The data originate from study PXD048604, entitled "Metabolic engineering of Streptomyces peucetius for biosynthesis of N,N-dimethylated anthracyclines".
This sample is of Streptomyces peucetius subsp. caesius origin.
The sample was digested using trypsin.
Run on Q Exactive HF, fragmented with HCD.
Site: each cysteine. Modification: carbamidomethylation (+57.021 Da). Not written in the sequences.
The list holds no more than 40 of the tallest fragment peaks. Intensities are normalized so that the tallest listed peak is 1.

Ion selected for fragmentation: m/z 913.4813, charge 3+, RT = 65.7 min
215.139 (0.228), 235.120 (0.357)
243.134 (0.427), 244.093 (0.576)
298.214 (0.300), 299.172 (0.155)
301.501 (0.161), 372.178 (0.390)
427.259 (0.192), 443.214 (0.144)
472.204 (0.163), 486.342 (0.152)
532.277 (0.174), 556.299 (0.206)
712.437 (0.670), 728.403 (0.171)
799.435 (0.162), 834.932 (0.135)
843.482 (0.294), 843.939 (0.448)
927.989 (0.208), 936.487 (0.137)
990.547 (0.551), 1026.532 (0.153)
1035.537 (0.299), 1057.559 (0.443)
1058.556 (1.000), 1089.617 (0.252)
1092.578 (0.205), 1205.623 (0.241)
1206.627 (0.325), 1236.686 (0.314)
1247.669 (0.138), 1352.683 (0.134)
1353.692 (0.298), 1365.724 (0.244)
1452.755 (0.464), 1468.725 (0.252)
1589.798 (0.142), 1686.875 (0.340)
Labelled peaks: 486.342 y4, 712.437 y6 +PE, 843.482 y7 +M, 990.547 y8 +F, 1089.617 y9 +V, 1236.686 y10 +F, 1365.724 y11 +E, 1452.755 y12 +S, 1686.875 y14 +PH, 843.939 y14^2, 927.989 y16^2 +PA, 1035.537 y19^2 +GGT, 298.214 b3 +ALL, 427.259 b4 +E, 556.299 b5 +E, 834.932 y14-18^2, 1026.532 y19-18^2, 215.139 int LE-28, 235.120 int PH, 243.134 int LE, 372.178 int LEE
Candidate: ALLEEIGGTPAPHSEFVFMPELVVR, probability 0.99
Molecular formula: C126H196N30O36S
Calculated mass: 2737.4149 Da
Error: +2.6 ppm
Neutral mass: 2737.422 Da